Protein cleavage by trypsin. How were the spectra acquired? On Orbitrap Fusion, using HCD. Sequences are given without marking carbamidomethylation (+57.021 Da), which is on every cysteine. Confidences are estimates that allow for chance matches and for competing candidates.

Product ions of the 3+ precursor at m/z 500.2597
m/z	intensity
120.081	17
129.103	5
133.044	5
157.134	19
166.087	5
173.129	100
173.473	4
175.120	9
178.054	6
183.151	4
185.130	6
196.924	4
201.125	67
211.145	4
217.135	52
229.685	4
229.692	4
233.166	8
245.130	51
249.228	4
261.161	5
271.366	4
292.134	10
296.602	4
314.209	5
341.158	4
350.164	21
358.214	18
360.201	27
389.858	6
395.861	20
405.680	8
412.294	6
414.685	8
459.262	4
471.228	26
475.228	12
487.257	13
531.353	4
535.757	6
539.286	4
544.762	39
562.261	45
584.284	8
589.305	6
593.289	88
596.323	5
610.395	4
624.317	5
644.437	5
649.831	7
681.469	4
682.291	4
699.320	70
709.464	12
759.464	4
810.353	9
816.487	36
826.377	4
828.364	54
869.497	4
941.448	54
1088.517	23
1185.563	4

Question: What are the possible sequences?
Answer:
- SLIPFLEHSDANR: 99%

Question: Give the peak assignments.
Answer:
173.129 a2
593.289 y10++
699.320 y6
201.125 b2
941.448 y8
828.364 y7
217.135 internal PF-CO
245.130 internal PF
562.261 y5
544.762 y9++
360.201 y3
471.228 y8++
1088.517 y9
350.164 y6++
395.861 y10+++
358.214 internal IPF
120.081 F immonium
487.257 internal PFLE
475.228 y4
810.353 y7-H2O
175.120 y1
233.166 internal FL-CO
584.284 y10-H2O++
414.685 y7++
405.680 y7-H2O++
649.831 y11++
535.757 y9-H2O++
624.317 internal PFLEH
261.161 internal FL
314.209 b3
341.158 y6-H2O++
183.151 internal IP-CO
211.145 internal IP
682.291 y6-NH3
1185.563 y10